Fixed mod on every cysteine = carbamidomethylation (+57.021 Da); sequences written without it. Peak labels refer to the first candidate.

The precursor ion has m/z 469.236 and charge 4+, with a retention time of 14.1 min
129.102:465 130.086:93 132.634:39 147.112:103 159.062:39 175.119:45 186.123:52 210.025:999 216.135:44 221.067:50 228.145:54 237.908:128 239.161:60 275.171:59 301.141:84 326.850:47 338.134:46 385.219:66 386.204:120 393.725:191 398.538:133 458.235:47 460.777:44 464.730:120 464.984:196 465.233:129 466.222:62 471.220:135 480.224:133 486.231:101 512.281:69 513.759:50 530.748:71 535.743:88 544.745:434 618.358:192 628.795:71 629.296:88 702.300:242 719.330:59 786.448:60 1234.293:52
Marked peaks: 129.102 y1-H2O, 130.086 y1-NH3, 147.112 y1, 216.135 internal-SK, 228.145 b2, 275.171 y2, 385.219 y3-H2O, 386.204 y3-NH3, 393.725 y7++, 458.235 a4, 464.730 parent-H2O++++, 464.984 parent-NH3++++, 465.233 parent-NH3++++ isotope, 471.220 b8-H2O++, 480.224 b8++, 486.231 b4, 512.281 internal-PASKQ, 513.759 y9-H2O++, 535.743 b9-H2O++, 544.745 b9++, 618.358 y5, 628.795 b11++, 629.296 b11++ isotope, 702.300 b6, 786.448 y7
Best candidate: AREETDKEEPASKQQK
ID confidence: near certain
Also possible: none close
PTMs: none
Monoisotopic mass: 1872.9177 Da
Backbone bonds with an ion: 8 of 15
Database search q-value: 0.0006
Protein: Lupus La protein (SSB, P05455)
Precursor neutral mass: 1872.915 Da

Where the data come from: Organisms in this study: Homo sapiens and Mus musculus. Protein cleavage by trypsin. Instrument = Q Exactive.